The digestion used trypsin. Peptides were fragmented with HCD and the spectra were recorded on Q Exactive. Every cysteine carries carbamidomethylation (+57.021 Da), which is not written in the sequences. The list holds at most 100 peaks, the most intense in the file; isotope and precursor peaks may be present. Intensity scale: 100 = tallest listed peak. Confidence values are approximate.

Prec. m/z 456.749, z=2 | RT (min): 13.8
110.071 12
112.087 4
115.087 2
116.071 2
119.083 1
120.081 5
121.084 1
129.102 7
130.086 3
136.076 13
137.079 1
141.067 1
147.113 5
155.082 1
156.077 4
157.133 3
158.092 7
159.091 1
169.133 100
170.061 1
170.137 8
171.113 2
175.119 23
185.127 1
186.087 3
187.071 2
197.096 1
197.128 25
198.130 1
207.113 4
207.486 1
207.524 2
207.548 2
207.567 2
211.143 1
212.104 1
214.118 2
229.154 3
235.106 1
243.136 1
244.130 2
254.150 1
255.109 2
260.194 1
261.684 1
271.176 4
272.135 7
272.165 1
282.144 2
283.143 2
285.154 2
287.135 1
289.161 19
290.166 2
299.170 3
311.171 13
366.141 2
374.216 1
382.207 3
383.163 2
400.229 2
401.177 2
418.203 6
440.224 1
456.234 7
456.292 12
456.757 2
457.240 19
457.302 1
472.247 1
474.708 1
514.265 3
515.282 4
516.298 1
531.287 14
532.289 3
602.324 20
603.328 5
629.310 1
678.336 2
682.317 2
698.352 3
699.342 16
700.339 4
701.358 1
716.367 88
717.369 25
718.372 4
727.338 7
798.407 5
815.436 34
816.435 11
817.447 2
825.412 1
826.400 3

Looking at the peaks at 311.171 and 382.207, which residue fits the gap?
The two peaks differ by 71.036; this matches alanine (A), residue mass 71.037.

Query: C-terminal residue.
That is arginine (R).

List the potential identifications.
{"PVNALENR": "99%"}

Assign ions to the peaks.
imm(R-NH3) 112.087, int AL-CO 157.133, y_1-NH3 158.092, a_2 169.133, a_2 13C 170.137, y_1 175.119, int AL 185.127, int NA 186.087, b_2 197.128, b_2 13C 198.130, int VN 214.118, int LE 243.136, y_2-NH3 272.135, int VNA 285.154, y_2 289.161, y_2 13C 290.166, int NAL 299.170, b_3 311.171, b_4 382.207, y_3-NH3 401.177, y_3 418.203, y_4-NH3 514.265, y_4 531.287, y_4 13C 532.289, y_5 602.324, y_5 13C 603.328, y_6-H2O 698.352, y_6-NH3 699.342, y_6-NH3 13C 700.339, y_6 716.367, y_6 13C 717.369, y_6 13C2 718.372, y_7-NH3 798.407, y_7 815.436, y_7 13C 816.435

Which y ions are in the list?
y1, y2, y3, y4, y5, y6 and y7.

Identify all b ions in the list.
b2, b3 and b4.

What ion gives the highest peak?
Peak m/z 169.133 -> a_2: the first 2 residues (PV), charge 1+, minus CO.